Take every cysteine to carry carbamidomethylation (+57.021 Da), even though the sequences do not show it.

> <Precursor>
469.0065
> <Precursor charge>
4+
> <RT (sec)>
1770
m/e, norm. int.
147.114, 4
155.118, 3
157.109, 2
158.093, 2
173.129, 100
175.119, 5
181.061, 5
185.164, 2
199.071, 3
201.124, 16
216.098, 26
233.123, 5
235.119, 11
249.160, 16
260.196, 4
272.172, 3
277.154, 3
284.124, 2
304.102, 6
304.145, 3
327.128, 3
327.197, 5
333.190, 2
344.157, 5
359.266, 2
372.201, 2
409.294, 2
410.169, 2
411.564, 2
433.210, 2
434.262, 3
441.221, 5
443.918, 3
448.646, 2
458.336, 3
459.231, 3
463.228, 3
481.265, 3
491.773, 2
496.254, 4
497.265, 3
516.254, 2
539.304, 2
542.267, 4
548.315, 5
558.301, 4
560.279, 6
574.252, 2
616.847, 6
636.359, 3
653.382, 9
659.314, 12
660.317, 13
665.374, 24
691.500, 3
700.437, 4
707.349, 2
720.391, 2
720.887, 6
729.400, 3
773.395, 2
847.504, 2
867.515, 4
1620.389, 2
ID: TVSQQPHLDLTPAGRPR (99%)
Mods: none; Error: +0.2 ppm; Backbone bonds with an ion: 10 of 16; Protein: NADH:ubiquinone oxidoreductase subunit V3 (NDUFV3, A0A3Q1N7L1); Taxon: Bos taurus; Measured neutral mass: 1871.997 Da; Residues whose order the peaks leave open: T1-V2, S3-Q4, L10-T11, P12-R15
Fragment matches:
157.109  y1-H2O+
158.093  y1-NH3+
173.129  a2+
175.119  y1+
201.124  b2+
216.098  internal SQ
235.119  internal PH
272.172  y2+
327.197  y6++
344.157  internal SQQ
411.564  y11+++
434.262  y8++
443.918  y12+++
463.228  internal PHLD
491.773  y9++
539.304  y5-NH3+
548.315  y10++
558.301  y15+++
616.847  y11++
636.359  y6-NH3+
653.382  y6+
665.374  y12++
720.391  y13-H2O++
720.887  y13-NH3++
729.400  y13++
867.515  y8+
Likely also present: RTNSTFNQVVLK, 3+, precursor 469.60. Ions: y1+ 147.114, y2+ 260.196, y3+ 359.266, b3+ 372.201, y4+ 458.336, b4+ 459.231, b5+ 560.279, y6+ 700.437, b6+ 707.349, y7+ 847.504

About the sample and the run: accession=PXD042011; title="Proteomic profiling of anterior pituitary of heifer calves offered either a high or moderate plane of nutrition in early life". organism=Bos taurus. Sample conditions: material: anterior pituitary; treatment: high plane of nutrition; time: 21 weeks of age. Digestion of the proteins employed trypsin. The instrument was Q Exactive HF, and the fragmentation method was HCD.